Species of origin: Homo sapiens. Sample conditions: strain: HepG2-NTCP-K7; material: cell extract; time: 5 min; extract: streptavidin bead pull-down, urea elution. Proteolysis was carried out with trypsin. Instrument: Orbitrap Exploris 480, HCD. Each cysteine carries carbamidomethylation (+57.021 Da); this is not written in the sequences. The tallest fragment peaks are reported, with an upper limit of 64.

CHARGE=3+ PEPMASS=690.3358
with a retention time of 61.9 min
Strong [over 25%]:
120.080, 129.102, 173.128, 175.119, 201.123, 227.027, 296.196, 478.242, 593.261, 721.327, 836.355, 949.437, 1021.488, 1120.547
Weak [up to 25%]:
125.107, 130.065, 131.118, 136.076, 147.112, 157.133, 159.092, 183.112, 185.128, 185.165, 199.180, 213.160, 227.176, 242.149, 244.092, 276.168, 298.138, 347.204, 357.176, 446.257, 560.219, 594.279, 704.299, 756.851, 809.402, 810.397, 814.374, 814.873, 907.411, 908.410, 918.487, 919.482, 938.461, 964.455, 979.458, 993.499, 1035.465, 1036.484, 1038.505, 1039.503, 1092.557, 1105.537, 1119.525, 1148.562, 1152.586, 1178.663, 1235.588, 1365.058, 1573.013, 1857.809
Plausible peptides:
#1 LSLQDAVSQGVIDQDMATR with a sodium ion in place of a proton (+21.982 Da) (unlocalised) (strong, 90%)
From protein: Desmoplakin (DSP, P15924) | Protein positions: 2669-2687 | Protein's organism: Homo sapiens | Neutral mass: 2067.986 Da
Annotation: 721.327: y6, 836.355: y7, 478.242: y4, 201.123: b2, 173.128: a2, 949.437: y8, 175.119: y1, 1021.488: b10, 296.196: b3-H2O, 593.261: y5, 1120.547: b11, 1092.557: a11, 242.149: int. LQ, 244.092: int. DQ, 704.299: y6-NH3, 185.165: int. VI-CO, 357.176: int. IDQ, 183.112: b2-H2O, 347.204: y3, 1105.537: y10, 814.873: y15²⁺ M+1, 276.168: y2, 814.374: y15²⁺, 213.160: int. VI, 964.455: b9, 993.499: a10